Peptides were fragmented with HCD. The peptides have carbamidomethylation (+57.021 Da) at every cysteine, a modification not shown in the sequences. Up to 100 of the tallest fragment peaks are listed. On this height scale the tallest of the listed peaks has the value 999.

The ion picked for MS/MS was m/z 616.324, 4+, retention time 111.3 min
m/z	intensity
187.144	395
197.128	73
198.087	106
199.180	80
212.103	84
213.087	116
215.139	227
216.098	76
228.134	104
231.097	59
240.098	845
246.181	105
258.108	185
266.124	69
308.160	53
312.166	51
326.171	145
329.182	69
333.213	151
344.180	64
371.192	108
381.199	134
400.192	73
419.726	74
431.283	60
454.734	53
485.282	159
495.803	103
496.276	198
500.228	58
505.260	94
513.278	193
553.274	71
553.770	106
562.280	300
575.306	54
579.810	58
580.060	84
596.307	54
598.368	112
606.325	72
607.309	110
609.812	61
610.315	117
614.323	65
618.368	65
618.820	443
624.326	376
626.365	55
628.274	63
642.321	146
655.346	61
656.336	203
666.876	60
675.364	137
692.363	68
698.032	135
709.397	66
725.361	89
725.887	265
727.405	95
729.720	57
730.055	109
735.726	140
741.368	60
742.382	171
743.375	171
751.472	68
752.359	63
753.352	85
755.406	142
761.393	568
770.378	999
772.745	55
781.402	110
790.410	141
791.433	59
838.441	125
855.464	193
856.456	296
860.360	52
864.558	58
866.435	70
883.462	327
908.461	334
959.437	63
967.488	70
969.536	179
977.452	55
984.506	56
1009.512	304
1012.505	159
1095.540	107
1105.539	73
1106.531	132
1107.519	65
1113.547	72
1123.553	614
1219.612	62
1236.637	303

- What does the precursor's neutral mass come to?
  It is 2461.267 Da, since (m/z − 1.00728) × 4 gives that value.

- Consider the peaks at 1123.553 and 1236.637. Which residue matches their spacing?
  The difference is 113.084, which corresponds to leucine or isoleucine (L/I), residue mass 113.084.

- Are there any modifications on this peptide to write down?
  Yep: acetylation on the N-terminus.

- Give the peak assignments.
  - 246.181: y2 +VK
- 333.213: y3 +S
- 496.276: y4 +Y
- 761.393: y6 +HQ
- 381.199: y6^2+
- 908.461: y7 +F
- 454.734: y7^2+
- 1009.512: y8 +T
- 505.260: y8^2+
- 1123.553: y9 +N
- 562.280: y9^2+
- 1236.637: y10 +I
- 618.820: y10^2+
- 675.364: y11^2+ +I
- 725.887: y12^2+ +T
- 790.410: y13^2+ +E
- 698.032: y17^3+
- 735.726: y18^3+ +L
- 258.108: b2 +[+42.0106]-SQ
- 371.192: b3 +L
- 656.336: b5 +ER
- 770.378: b6 +N
- 883.462: b7 +I
- 1012.505: b8 +E
- 1113.547: b9 +T
- 606.325: y5-H2O
- 607.309: y5-NH3
- 1105.539: y9-H2O
- 1106.531: y9-NH3
- 553.274: y9-H2O^2+
- 553.770: y9-NH3^2+
- 1219.612: y10-NH3
- 609.812: y10-H2O^2+
- 781.402: y13-H2O^2+
- 838.441: y14-NH3^2+
- 240.098: b2-H2O
- 753.352: b6-NH3
- 866.435: b7-NH3
- 1095.540: b9-H2O
- 742.382: a6
- 855.464: a7
- 984.506: a8
- 187.144: TI-CO internal
- 197.128: TI-H2O internal
- 198.087: NT-H2O internal
- 213.087: ET-H2O internal
- 215.139: TI internal
- 216.098: NT internal
- 228.134: NI internal
- 231.097: ET internal
- 266.124: HQ internal
- 326.171: IET-H2O internal
- 329.182: INT internal
- 344.180: IET internal
- 400.192: ERN internal
- 500.228: NTFH internal
- 513.278: LERN internal

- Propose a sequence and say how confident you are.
  [+42.0106]-SQLERNIETIINTFHQYSVK (99%)